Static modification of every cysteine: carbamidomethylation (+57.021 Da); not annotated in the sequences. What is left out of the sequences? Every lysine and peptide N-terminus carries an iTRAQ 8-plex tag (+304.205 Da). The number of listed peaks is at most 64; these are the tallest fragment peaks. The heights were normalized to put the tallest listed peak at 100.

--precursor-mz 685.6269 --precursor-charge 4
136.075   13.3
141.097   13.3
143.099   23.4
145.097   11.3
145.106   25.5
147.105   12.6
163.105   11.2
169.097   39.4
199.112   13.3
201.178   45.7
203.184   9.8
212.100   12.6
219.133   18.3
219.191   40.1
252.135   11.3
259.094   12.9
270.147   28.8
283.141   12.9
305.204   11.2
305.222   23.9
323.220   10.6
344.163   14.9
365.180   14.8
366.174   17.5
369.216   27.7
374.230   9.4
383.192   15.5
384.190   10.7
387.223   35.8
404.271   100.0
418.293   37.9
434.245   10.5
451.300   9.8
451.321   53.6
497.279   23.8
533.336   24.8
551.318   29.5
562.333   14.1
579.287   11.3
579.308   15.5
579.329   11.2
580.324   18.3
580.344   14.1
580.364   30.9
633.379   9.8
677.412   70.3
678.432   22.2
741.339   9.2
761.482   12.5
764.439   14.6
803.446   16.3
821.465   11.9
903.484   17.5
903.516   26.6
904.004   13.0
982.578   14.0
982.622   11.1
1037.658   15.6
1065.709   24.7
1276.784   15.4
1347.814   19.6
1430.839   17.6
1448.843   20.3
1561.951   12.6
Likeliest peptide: LTNKPNATIEDIGSPEK
Estimated confidence: 0.99
PTMs: only the fixed ones | Calculated monoisotopic mass: 2738.5582 Da | Share of listed intensity explained: 34% | From protein: PsbP C-terminal domain-containing protein (Ahy_A10g047382, A0A445B2D4) | Position in protein: 153-169 | Taxon: Arachis hypogaea | Neutral mass: 2738.478 Da
Assignments:
PNA internal: 283.141
PNAT internal: 384.190
b1: 418.293
y1: 451.321
b4²⁺: 533.336
y2-H2O: 562.333
y2: 580.364
b3: 633.379
y3: 677.412
y4: 764.439
y5-H2O: 803.446
y5: 821.465
b11²⁺: 903.516
b11²⁺ iso1: 904.004
b4: 1065.709
b6: 1276.784
b7: 1347.814
b8-H2O: 1430.839
b8: 1448.843
b9: 1561.951

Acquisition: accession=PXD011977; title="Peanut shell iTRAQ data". Source species: Arachis hypogaea. Cleaved with trypsin. These spectra were measured on TripleTOF 5600.